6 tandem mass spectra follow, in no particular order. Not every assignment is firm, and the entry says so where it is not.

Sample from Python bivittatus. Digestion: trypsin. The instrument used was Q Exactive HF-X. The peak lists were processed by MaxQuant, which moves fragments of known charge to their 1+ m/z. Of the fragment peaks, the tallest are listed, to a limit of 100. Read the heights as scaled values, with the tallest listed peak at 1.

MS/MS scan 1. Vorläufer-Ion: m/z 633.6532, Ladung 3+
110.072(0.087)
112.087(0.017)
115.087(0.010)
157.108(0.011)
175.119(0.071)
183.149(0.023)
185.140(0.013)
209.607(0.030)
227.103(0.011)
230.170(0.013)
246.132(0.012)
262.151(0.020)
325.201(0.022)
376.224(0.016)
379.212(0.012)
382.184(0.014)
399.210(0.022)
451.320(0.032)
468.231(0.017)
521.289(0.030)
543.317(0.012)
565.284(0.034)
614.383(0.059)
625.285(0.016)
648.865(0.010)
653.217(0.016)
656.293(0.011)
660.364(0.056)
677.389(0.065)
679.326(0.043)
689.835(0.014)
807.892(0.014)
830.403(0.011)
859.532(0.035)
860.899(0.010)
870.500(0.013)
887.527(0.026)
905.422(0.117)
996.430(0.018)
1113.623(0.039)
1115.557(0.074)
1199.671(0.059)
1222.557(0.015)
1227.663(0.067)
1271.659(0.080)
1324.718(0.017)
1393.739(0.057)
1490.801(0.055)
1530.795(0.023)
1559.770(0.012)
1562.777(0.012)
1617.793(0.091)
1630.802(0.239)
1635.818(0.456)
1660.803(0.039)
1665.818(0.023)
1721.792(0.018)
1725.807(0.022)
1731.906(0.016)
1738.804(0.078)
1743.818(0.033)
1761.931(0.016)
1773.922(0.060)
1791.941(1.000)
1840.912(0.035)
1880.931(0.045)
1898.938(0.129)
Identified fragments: 175.119 (y1 +R), 262.151 (y2 +S), 399.210 (y3 +H), 1222.557 (y10), 689.835 (y11++ +R), 521.289 (b2 +[TMTpro]-TD), 677.389 (b3 +R), 887.527 (b5 +PI), 1113.623 (b7 +PE), 1227.663 (b8 +N), 157.108 (y1-H2O), 382.184 (y3-NH3), 660.364 (b3-NH3), 379.212 (b4-NH3++), 870.500 (b5-NH3), 859.532 (a5), 1199.671 (a8), 1898.938 (prec), 110.072 (imm H), 112.087 (imm R-NH3)
Suggested sequence: [TMTpro]-TDRPIPENP[Oxidation]C[Carbamidomethyl]HSR - doubtful; alternatively [TMTpro]-TDRPIP[Oxidation]ENPC[Carbamidomethyl]HSR - doubtful
Too few site-determining ions to place the modification firmly.

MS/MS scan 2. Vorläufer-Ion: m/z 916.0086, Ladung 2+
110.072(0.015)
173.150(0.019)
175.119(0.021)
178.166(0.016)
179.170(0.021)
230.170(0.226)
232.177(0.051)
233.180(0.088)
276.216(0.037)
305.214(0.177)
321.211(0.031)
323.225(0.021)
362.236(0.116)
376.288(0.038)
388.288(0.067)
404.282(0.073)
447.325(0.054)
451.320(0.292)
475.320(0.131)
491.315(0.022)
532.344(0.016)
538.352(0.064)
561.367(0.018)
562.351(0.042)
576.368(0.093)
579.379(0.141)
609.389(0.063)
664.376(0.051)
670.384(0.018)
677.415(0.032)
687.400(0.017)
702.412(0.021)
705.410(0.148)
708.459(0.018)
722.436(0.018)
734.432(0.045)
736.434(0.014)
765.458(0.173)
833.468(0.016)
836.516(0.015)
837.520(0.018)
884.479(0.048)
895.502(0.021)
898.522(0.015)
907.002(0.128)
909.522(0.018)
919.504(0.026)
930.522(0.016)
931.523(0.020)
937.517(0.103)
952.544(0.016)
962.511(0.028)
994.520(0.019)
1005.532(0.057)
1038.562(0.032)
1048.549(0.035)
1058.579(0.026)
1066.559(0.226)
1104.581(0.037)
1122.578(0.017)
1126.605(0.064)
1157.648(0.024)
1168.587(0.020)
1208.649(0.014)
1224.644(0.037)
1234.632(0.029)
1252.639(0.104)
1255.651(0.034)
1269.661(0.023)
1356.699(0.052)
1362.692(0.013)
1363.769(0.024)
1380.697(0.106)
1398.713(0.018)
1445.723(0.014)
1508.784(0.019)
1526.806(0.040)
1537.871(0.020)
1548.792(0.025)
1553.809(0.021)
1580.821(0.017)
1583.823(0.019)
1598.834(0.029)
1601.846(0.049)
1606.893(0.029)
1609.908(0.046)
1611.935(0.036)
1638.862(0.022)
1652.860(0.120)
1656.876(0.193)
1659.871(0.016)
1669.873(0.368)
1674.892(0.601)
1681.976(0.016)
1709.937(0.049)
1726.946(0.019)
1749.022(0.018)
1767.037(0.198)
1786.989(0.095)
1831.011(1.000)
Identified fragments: 451.320 (y1 +K[TMTpro]), 538.352 (y2 +S), 609.389 (y3 +A), 708.459 (y4 +V), 404.282 (b1 +[TMTpro]-V), 491.315 (b2 +S), 994.520 (b6), 1380.697 (b10), 702.412 (b4-CH4SO), 930.522 (b6-CH4SO), 1362.692 (b10-H2O), 376.288 (a1), 907.002 (prec-H2O++), 1831.011 (prec), 305.214 (cleaved tag)
Suggested sequence: [TMTpro]-VSM[Oxidation]QLDQ[Deamidated]VASK[TMTpro] - tentative; alternatively [TMTpro]-VSM[Oxidation]Q[Deamidated]LDQVASK[TMTpro] - doubtful; alternatively [TMTpro]-VSM[Oxidation]QLDQVASK[TMTpro] isolated at M+1 - doubtful

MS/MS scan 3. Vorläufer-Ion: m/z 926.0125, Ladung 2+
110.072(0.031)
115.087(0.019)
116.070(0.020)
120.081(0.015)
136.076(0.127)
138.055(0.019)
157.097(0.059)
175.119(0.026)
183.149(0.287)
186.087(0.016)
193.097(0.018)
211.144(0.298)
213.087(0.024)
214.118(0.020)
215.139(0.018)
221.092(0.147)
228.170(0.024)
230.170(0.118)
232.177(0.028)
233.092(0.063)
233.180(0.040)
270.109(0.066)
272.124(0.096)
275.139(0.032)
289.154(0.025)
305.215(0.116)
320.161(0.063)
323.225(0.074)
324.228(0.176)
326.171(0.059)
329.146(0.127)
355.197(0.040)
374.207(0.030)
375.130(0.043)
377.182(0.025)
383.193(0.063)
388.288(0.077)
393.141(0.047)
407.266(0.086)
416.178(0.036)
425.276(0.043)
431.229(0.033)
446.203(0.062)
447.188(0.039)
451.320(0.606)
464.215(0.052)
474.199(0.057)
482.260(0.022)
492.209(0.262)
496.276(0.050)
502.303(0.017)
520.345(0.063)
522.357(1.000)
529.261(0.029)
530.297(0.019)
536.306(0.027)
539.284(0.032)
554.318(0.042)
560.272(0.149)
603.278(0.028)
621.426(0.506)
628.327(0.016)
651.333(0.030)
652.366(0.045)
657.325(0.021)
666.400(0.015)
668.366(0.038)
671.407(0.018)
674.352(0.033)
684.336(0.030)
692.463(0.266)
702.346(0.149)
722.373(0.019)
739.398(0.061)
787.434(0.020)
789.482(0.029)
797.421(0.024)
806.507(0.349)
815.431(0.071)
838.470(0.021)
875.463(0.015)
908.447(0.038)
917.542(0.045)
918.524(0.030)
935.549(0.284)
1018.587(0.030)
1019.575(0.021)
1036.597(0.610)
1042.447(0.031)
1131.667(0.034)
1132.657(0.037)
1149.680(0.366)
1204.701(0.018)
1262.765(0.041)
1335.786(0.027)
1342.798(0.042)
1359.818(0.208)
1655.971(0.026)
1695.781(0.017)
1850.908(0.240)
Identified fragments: 451.320 (y1 +K[TMTpro]), 522.357 (y2 +A), 621.426 (y3 +V), 692.463 (y4 +A), 806.507 (y5 +N), 935.549 (y6 +E), 1036.597 (y7 +T), 1149.680 (y8 +L), 1262.765 (y9 +I), 1359.818 (y10 +P), 221.092 (b2 +YG), 320.161 (b3 +V), 377.182 (b4 +G), 492.209 (b5 +D), 702.346 (b7 +PI), 815.431 (b8 +L), 789.482 (y5-NH3), 917.542 (y6-H2O), 918.524 (y6-NH3), 1018.587 (y7-H2O), 1019.575 (y7-NH3), 1131.667 (y8-H2O), 1132.657 (y8-NH3), 1342.798 (y10-NH3), 671.407 (y10-H2O++), 474.199 (b5-H2O), 684.336 (b7-H2O), 797.421 (b8-H2O), 193.097 (a2), 464.215 (a5), 674.352 (a7), 787.434 (a8), 157.097 (GV internal), 183.149 (PI-CO internal), 186.087 (NA internal), 211.144 (PI internal), 213.087 (DP internal), 214.118 (GVG internal), 215.139 (LT internal), 270.109 (GDP internal), 272.124 (VGD internal), 324.228 (PIL internal), 326.171 (DPI internal), 329.146 (GVGD internal), 383.193 (GDPI internal), 416.178 (TENA internal), 425.276 (PILT internal), 554.318 (PILTE internal), 668.366 (PILTEN internal), 136.076 (imm Y), 305.215 (cleaved tag)
Suggested sequence: YGVGDPILTENAVAK[TMTpro] - confident
Chemical formula: C77[13C]7H136N18[15N]2O26 | Calculated mass: 1850.0110 Da | Order not shown by the fragments: Y1-G2

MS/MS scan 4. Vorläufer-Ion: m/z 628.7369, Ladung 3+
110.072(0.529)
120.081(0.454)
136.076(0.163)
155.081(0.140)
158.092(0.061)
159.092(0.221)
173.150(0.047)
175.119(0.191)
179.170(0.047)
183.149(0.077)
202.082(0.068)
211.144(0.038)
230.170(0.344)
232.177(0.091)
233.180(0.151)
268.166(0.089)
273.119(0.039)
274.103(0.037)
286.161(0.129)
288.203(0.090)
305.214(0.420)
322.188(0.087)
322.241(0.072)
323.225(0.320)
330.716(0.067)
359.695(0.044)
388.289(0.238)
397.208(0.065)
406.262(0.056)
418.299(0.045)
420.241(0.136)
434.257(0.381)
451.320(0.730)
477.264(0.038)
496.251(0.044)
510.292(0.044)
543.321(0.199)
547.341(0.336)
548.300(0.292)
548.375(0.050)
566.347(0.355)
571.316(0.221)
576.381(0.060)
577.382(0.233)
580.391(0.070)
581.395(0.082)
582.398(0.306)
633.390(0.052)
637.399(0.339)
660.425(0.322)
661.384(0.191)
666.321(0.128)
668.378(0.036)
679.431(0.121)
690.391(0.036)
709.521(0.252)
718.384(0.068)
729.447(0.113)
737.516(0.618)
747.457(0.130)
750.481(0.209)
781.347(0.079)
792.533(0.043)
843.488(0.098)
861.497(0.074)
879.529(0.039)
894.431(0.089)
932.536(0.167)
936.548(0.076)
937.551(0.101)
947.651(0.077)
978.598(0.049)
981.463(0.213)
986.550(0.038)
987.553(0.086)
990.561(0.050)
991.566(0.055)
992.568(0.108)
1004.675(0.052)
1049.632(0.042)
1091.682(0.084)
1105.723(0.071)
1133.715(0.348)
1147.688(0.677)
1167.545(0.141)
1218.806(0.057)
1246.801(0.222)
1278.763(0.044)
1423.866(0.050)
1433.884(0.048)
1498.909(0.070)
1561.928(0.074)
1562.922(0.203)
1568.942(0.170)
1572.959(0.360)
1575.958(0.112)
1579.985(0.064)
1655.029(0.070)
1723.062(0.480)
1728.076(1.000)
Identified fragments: 451.320 (y1 +K[TMTpro]), 637.399 (y2 +W), 750.481 (y3 +L), 879.529 (y4 +E), 936.548 (y5 +G), 1049.632 (y6 +L), 737.516 (b1 +[TMTpro]-K[TMTpro]), 947.651 (b3 +PL), 1004.675 (b4 +G), 1133.715 (b5 +E), 1246.801 (b6 +L), 709.521 (a1), 1105.723 (a5), 1218.806 (a6), 159.092 (imm W), 305.214 (cleaved tag), 937.551 (y5 13C)
Suggested sequence: [TMTpro]-K[TMTpro]PLGELWK[TMTpro] isolated at M+1 - confident
Chemical formula: C71[13C]21H150N14[15N]6O20 | Calculated mass: 1882.1862 Da | Order not shown by the fragments: none

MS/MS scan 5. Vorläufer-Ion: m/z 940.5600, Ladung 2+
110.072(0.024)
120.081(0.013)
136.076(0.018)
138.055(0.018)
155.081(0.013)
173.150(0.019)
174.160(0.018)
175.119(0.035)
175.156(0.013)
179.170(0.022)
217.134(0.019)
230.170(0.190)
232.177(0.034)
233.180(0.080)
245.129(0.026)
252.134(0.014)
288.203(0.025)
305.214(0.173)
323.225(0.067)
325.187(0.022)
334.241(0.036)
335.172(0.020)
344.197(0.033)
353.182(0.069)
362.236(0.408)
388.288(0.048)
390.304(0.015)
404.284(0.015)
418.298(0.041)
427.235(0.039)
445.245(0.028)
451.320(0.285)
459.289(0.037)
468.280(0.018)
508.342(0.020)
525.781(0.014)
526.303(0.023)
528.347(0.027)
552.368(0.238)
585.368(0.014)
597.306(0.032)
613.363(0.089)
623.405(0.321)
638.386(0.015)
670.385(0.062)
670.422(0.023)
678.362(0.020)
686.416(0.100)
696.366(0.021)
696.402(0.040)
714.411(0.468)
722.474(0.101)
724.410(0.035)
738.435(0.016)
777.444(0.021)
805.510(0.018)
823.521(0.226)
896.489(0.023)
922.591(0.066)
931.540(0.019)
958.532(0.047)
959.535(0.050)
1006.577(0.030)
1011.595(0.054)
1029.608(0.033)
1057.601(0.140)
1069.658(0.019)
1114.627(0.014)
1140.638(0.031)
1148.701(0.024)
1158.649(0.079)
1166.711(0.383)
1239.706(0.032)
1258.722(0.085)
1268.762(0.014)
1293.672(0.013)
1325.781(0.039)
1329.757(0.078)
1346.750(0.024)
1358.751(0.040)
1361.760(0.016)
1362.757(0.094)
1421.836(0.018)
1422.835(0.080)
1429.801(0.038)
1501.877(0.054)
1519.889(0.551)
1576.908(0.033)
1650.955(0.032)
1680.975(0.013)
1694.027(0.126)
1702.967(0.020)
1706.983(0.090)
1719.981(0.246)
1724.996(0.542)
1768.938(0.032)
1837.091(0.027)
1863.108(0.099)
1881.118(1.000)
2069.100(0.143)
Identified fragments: 451.320 (y1 +K[TMTpro]), 552.368 (y2 +T), 623.405 (y3 +A), 722.474 (y4 +V), 823.521 (y5 +T), 922.591 (y6 +V), 1069.658 (y7 +F), 1166.711 (y8 +P), 1421.836 (y11 +PGT), 362.236 (b1 +[TMTpro]-G), 459.289 (b2 +P), 613.363 (b4 +PG), 714.411 (b5 +T), 958.532 (b7 +PF), 1057.601 (b8 +V), 1158.649 (b9 +T), 1429.801 (b12 +VAT), 805.510 (y5-H2O), 1148.701 (y8-H2O), 696.402 (b5-H2O), 1140.638 (b9-H2O), 1239.706 (b10-H2O), 334.241 (a1), 528.347 (a3), 585.368 (a4), 686.416 (a5), 1029.608 (a8), 252.134 (PPG internal), 344.197 (PFV internal), 353.182 (PPGT internal), 445.245 (TPFV internal), 597.306 (PPGTPF internal), 120.081 (imm F), 305.214 (cleaved tag), 959.535 (b7 13C)
Suggested sequence: [TMTpro]-GPPGTPFVTVATK[TMTpro] - confident
Chemical formula: C75[13C]14H144N16[15N]4O23 | Calculated mass: 1879.1064 Da | Termini: one end was not made by the enzyme | Order not shown by the fragments: P3-G4

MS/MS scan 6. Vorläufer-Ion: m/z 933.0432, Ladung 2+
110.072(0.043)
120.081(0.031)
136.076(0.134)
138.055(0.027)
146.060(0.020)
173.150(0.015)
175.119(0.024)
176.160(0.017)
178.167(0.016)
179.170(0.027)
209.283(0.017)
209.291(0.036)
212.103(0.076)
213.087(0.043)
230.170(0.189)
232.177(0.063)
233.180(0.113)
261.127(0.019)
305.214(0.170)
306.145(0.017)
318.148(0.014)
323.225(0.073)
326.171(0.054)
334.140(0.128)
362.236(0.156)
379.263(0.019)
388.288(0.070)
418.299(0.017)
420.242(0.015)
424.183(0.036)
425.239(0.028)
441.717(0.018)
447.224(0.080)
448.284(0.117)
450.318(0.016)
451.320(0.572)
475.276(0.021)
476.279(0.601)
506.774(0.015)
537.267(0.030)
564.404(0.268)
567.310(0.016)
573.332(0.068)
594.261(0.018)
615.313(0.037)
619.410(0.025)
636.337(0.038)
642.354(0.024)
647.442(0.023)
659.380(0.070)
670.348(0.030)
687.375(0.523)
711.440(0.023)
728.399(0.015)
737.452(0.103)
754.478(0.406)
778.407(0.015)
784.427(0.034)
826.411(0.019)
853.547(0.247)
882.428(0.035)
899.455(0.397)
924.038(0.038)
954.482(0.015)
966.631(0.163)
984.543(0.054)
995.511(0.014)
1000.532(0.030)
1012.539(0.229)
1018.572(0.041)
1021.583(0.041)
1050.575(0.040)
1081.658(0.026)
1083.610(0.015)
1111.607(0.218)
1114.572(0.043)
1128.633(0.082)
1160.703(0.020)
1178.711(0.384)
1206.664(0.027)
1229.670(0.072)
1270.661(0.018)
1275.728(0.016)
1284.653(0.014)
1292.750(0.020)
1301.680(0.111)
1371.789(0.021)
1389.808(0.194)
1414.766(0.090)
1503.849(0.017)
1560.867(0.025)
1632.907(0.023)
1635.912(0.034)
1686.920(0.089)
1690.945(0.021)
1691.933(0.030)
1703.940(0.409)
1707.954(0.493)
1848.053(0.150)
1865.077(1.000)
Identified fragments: 451.320 (y1 +K[TMTpro]), 564.404 (y2 +L), 754.478 (y3 +W[Trp->Kynurenin]), 853.547 (y4 +V), 966.631 (y5 +I), 1081.658 (y6 +D), 1178.711 (y7 +P), 1292.750 (y8 +N), 1389.808 (y9 +P), 1503.849 (y10 +N), 362.236 (b1 +[TMTpro]-G), 476.279 (b2 +N), 573.332 (b3 +P), 687.375 (b4 +N), 784.427 (b5 +P), 899.455 (b6 +D), 1012.539 (b7 +I), 1111.607 (b8 +V), 1301.680 (b9 +W[Trp->Kynurenin]), 1414.766 (b10 +L), 737.452 (y3-NH3), 1160.703 (y7-H2O), 1275.728 (y8-NH3), 1371.789 (y9-H2O), 670.348 (b4-NH3), 882.428 (b6-NH3), 995.511 (b7-NH3), 1284.653 (b9-NH3), 448.284 (a2), 659.380 (a4), 984.543 (a7), 1083.610 (a8), 924.038 (prec-H2O++), 1865.077 (prec), 212.103 (NP internal), 213.087 (PD internal), 326.171 (PDI internal), 424.183 (PNPD internal), 425.239 (PDIV internal), 537.267 (PNPDI internal), 615.313 (PDIVW[Trp->Kynurenin] internal), 636.337 (PNPDIV internal), 728.399 (PDIVW[Trp->Kynurenin]L internal), 305.214 (cleaved tag)
Suggested sequence: [TMTpro]-GNPNPDIVW[Trp->Kynurenin]LK[TMTpro] - fairly confident
Chemical formula: C73[13C]14H139N17[15N]4O23 | Calculated mass: 1864.0704 Da | Order not shown by the fragments: none